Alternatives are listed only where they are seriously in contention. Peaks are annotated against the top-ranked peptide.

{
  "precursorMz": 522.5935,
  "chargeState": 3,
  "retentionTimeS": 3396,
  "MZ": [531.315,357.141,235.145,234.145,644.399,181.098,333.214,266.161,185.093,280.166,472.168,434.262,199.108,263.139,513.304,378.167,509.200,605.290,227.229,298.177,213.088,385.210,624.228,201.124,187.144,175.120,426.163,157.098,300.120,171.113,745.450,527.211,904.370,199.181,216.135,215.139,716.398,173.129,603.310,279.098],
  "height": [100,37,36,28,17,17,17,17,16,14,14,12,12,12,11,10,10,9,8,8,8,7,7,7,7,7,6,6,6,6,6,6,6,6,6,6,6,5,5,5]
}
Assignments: 531.315 = y5; 357.141 = internal DPSG; 235.145 = a2; 234.145 = y2; 644.399 = y6; 181.098 = internal PT-H2O; 333.214 = y3; 266.161 = y5^2; 185.093 = internal PS; 280.166 = internal PTV-H2O; 434.262 = y4; 199.108 = internal PT; 263.139 = b2; 513.304 = y5-H2O; 378.167 = b3; 298.177 = internal PTV; 213.088 = internal DP; 385.210 = internal PTVS; 201.124 = internal TV; 187.144 = internal TL-CO; 157.098 = internal PS-CO; 300.120 = internal DPS; 171.113 = internal PT-CO; 745.450 = y7; 904.370 = b9-H2O; 216.135 = y2-H2O; 215.139 = internal TL; 173.129 = internal TV-CO; 279.098 = internal YD
Possible peptides:
* VYDPSGDSTLPTVSK: 99%
Mods: none; Calculated monoisotopic mass: 1564.7621 Da; Explained intensity: 84%; Organism: Danio rerio

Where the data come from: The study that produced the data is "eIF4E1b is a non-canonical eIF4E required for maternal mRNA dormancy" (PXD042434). This sample is of Danio rerio origin. Protein digestion was performed with trypsin. Fragmentation method: HCD.